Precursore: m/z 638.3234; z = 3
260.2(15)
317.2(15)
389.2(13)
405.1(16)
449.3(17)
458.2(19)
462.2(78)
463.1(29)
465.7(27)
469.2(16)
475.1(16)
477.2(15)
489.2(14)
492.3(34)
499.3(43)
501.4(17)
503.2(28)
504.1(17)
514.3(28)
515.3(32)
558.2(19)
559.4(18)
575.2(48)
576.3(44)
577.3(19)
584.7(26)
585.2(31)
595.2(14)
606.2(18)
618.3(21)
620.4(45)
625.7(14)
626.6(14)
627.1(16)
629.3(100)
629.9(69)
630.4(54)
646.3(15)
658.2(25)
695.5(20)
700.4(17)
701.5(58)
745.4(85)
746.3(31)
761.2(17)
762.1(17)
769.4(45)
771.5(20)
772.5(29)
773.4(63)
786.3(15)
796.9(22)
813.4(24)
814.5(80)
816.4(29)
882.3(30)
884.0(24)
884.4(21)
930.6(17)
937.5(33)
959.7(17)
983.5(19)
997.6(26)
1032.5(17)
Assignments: y2 = 260.2 | y4 = 501.4 | y5 = 630.4 | y6 = 745.4 | y7 = 816.4 | y8 = 930.6 | y8²⁺ = 465.7 | b7 = 769.4 | b9 = 983.5 | b11²⁺ = 585.2 | b5 or b9²⁺ = 492.3 | y6 13C = 746.3
Candidate: FGVTSNYLTNADELQIK
P(correct): 0.99
Modifications: none
Theoretical neutral mass: 1911.9578 Da
Explained intensity: 22%
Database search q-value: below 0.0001
Precursor neutral mass: 1911.948 Da

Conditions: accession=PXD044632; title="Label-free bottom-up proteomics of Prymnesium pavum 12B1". Sample origin: Prymnesium parvum. The sample was digested using trypsin. Acquisition details: instrument Orbitrap Fusion, fragmentation CID. Fragment m/z values are accurate only to about 0.5.